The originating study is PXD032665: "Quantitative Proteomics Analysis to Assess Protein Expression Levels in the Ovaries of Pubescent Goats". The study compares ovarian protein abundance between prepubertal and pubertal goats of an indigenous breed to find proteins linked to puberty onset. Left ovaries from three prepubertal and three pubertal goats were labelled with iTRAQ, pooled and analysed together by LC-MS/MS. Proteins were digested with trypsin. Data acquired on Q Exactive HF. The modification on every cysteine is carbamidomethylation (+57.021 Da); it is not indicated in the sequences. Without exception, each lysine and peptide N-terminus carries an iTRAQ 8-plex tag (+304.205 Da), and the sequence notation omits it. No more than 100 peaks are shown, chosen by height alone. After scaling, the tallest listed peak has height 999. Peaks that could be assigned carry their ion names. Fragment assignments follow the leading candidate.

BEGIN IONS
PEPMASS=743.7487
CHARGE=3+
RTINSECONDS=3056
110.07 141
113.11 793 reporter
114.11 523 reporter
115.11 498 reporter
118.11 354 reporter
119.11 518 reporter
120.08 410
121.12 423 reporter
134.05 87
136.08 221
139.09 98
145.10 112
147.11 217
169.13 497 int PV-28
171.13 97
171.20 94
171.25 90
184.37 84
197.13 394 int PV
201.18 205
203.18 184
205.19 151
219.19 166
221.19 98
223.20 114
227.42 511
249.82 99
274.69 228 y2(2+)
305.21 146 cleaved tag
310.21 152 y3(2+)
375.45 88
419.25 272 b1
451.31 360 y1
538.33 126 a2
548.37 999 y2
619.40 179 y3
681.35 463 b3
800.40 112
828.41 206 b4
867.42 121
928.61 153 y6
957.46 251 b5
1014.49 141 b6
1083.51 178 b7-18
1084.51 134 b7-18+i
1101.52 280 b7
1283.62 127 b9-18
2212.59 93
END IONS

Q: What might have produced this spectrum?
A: {"NFDFEGSLSPVIAPK": "99%"}

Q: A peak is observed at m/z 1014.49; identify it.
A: m/z 1014.49 = b6; the first 6 residues (NFDFEG), charge 1+.

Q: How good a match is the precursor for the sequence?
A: By calculation the m/z is 743.7507, which means an error of -2.7 ppm.

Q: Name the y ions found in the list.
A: y1, y2, y3 and y6.